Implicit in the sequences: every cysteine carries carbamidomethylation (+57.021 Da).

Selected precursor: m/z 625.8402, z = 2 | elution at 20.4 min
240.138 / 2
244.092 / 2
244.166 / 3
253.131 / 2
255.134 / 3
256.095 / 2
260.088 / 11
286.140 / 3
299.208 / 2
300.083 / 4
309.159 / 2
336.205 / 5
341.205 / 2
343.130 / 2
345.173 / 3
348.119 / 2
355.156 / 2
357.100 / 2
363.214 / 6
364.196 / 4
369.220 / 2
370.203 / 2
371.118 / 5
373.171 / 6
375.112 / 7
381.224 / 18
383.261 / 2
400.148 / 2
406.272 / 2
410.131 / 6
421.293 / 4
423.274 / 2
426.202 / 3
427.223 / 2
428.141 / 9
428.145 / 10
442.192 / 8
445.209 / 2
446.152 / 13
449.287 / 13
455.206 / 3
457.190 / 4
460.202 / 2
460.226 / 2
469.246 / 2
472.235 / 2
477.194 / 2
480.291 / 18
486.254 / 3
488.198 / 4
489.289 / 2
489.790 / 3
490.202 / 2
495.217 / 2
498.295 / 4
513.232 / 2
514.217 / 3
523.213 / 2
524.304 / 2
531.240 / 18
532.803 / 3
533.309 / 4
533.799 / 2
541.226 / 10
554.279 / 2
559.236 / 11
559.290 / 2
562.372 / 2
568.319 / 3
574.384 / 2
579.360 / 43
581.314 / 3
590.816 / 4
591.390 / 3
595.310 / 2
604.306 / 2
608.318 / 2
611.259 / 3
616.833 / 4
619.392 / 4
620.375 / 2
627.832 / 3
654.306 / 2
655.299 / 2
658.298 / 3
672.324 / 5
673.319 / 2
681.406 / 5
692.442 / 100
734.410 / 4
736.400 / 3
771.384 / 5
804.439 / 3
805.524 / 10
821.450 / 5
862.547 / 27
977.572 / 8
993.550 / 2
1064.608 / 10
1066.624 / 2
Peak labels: 244.166 y2, 381.224 y3, 480.291 y4, 579.360 y5, 692.442 y6, 805.524 y7, 862.547 y8, 977.572 y9, 489.289 y9++, 1064.608 y10, 532.803 y10++, 446.152 b5, 559.236 b6, 672.324 b7, 771.384 b8, 363.214 y3-H2O, 364.196 y3-NH3, 581.314 y11-H2O++, 256.095 b3-H2O, 371.118 b4-H2O, 428.141 b5-H2O, 541.226 b6-H2O, 654.306 b7-H2O, 531.240 a6, 616.833 precursor-H2O++, 260.088 internal-SDG, 286.140 internal-DGI, 336.205 internal-VVH, 373.171 internal-SDGI, 375.112 internal-DSDG, 383.261 internal-GIIV, 449.287 internal-IVVH
Sequences that fit:
#1 ADSDGIIVVHPK (prob. 0.99)
Modified residues: none; Chemical formula: C55H91N15O18; Monoisotopic mass: 1249.6667 Da; Error: -0.6 ppm; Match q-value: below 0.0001; Observed mass: 1249.666 Da

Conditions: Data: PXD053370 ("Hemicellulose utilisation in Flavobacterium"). Sample from Flavobacterium sp. F52. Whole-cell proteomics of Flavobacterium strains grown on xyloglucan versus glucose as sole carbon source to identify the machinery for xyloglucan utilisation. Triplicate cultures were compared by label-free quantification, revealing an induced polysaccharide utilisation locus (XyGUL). Conditions of this sample: strain: DSM2064 (UW101); material: whole cells; medium: minimal A medium with xyloglucan. Proteins were digested with trypsin. Instrument of acquisition: Orbitrap Fusion.